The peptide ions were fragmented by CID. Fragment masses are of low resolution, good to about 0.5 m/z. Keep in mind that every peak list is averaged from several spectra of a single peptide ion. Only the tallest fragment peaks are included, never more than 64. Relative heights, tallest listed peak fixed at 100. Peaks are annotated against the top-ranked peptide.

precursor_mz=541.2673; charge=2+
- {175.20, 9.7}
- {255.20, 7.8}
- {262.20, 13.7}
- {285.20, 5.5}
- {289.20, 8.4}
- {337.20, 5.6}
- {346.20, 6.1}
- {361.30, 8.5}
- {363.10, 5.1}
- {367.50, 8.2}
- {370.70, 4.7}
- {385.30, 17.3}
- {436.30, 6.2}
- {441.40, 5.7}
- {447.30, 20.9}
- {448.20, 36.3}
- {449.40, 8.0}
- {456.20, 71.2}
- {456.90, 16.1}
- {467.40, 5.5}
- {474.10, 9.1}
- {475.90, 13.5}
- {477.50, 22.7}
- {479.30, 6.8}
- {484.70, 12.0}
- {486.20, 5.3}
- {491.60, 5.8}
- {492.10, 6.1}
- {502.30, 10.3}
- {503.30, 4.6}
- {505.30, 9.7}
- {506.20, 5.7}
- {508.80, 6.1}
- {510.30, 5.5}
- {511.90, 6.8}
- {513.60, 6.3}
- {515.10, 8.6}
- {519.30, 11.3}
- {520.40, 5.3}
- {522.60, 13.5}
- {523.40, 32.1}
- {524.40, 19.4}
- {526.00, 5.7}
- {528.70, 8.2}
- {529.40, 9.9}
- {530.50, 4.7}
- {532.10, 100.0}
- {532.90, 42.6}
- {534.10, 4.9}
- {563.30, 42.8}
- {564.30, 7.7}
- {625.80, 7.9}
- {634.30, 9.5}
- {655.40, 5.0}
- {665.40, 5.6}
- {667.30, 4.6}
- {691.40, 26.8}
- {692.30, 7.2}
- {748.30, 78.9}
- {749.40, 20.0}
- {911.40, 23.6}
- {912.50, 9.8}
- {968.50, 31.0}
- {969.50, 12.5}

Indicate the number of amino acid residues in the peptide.
10 residues.

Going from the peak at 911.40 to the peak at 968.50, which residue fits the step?
The gap is 57.10, which matches glycine (G), residue mass 57.02.

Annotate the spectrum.
532.10: precursor-H2O++
748.30: y7
456.20: y8++
563.30: y5
448.20: y4
968.50: y9
691.40: y6
911.40: y8
749.40: y7 iso1
262.20: y2
475.90: y9-H2O++
969.50: y9 iso1
484.70: y9++
519.30: b5
502.30: b5-NH3
912.50: y8 iso1
175.20: y1
634.30: b6
361.30: y3
449.40: y4 iso1
564.30: y5 iso1
692.30: y6 iso1
346.20: y6++
520.40: b5 iso1
503.30: b5-NH3 iso1

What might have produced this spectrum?
IGYGQDSVSR (0.99)

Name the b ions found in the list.
b5 and b6.

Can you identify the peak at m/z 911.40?
m/z 911.40 is identified as y8, representing the last 8 residues (YGQDSVSR), charge 1+.